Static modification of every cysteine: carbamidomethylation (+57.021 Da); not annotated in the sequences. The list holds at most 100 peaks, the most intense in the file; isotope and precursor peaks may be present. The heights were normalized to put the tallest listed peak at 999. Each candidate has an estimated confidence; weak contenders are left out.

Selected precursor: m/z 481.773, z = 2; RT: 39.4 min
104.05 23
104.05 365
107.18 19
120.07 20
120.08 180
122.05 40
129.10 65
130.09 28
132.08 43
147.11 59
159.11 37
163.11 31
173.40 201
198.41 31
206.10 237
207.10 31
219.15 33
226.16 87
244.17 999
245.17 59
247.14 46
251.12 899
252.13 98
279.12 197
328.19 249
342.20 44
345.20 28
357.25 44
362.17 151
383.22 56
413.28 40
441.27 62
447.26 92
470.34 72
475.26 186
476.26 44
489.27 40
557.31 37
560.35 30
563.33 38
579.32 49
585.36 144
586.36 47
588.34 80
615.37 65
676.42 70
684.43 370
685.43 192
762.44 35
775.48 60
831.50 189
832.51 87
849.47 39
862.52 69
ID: MFVDLIPK
Assignment confidence: 99%
Could also be: none in contention
PTMs: none | Elemental formula: C46H75N9O11S | Backbone bonds with an ion: 7 of 7 | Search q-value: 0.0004 | Source protein: Acetyl-S-ACP:malonate ACP transferase (madA, A0A0D8FTA8) | Species: Ferrimicrobium acidiphilum | Precursor neutral mass: 961.531 Da | Order not shown by the fragments: none
Fragment assignments: 147.11 -> y1 +K | 244.17 -> y2 +P | 357.25 -> y3 +I | 470.34 -> y4 +L | 585.36 -> y5 +D | 684.43 -> y6 +V | 831.50 -> y7 +F | 279.12 -> b2 +MF | 129.10 -> y1-H2O | 130.09 -> y1-NH3 | 226.16 -> y2-H2O | 251.12 -> a2 | 219.15 -> internal FV-CO | 247.14 -> internal FV | 328.19 -> internal VDL | 342.20 -> internal DLI | 362.17 -> internal FVD | 441.27 -> internal VDLI | 475.26 -> internal FVDL | 104.05 -> imm(M) | 120.08 -> imm(F) | 245.17 -> y2 iso1 | 252.13 -> a2 iso1 | 476.26 -> internal FVDL iso1 | 586.36 -> y5 iso1 | 685.43 -> y6 iso1 | 832.51 -> y7 iso1

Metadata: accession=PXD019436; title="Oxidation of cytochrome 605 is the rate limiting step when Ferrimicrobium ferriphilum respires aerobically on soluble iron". In terms of species, the sample is from Ferrimicrobium acidiphilum DSM 19497. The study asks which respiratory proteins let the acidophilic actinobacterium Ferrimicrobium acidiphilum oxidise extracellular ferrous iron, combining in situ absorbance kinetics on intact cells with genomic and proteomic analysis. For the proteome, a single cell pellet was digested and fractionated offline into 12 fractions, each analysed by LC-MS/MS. Sample conditions: strain: DSM 19497; material: cells. Proteolytic enzyme: trypsin. Note that the data were acquired on Orbitrap Fusion with HCD fragmentation.